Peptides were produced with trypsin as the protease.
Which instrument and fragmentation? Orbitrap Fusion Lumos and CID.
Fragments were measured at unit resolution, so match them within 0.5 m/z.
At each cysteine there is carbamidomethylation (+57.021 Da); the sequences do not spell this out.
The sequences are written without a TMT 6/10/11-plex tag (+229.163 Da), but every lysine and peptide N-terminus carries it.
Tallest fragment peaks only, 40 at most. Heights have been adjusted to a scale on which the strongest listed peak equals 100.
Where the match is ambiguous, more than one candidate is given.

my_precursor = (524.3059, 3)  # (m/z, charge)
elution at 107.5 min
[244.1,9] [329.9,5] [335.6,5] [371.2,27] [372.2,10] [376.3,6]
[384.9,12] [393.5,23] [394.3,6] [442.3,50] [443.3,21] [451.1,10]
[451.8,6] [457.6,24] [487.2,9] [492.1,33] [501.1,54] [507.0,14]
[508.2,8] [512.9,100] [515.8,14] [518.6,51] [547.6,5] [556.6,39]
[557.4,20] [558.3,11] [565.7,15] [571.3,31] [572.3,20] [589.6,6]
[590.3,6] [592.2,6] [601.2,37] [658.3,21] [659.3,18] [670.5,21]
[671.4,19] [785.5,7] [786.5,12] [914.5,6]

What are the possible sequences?
LTILDQSEAPVR (99%)

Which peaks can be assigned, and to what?
329.9: y6(2+), 371.2: y3, 384.9: y7-18(2+), 393.5: y7(2+) or b5(2+), 442.3: y4, 451.1: y8(2+), 457.6: b6(2+), 492.1: b7-18(2+), 501.1: b7(2+), 518.6: prec-18(3+), 556.6: b8-18(2+), 565.7: b8(2+), 571.3: y5, 601.2: b9(2+), 658.3: y6, 670.5: b4, 785.5: b5, 786.5: y7